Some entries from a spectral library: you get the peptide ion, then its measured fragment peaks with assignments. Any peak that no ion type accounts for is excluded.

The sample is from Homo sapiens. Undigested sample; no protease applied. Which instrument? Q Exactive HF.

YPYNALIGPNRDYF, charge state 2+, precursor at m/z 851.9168
120.08 = 18 = immonium F | 136.08 = 34 = immonium Y |
233.13 = 12 = a2 | 261.12 = 15 = b2 |
299.17 = 4 = internal NAL | 349.15 = 3 = internal YNA |
375.17 = 8 = internal PYN | 446.20 = 11 = internal PYNA |
559.29 = 9 = internal PYNAL | 581.27 = 5 = a5 |
592.24 = 7 = b5-NH3 | 609.27 = 5 = b5 |
672.37 = 4 = internal PYNALI | 687.84 = 4 = b12^2 |
694.35 = 7 = a6 | 705.32 = 8 = b6-NH3 |
722.35 = 10 = b6 | 811.37 = 20 = y6 |
843.41 = 6 = precursor-NH3^2 | 868.40 = 100 = y7 |
981.48 = 56 = y8 | 1094.56 = 35 = y9 |
1165.60 = 14 = y10 | 1279.63 = 21 = y11 |
1442.71 = 35 = y12 | 1539.77 = 15 = y13 |
1702.82 = 51 = precursor
Estimated probability: 99%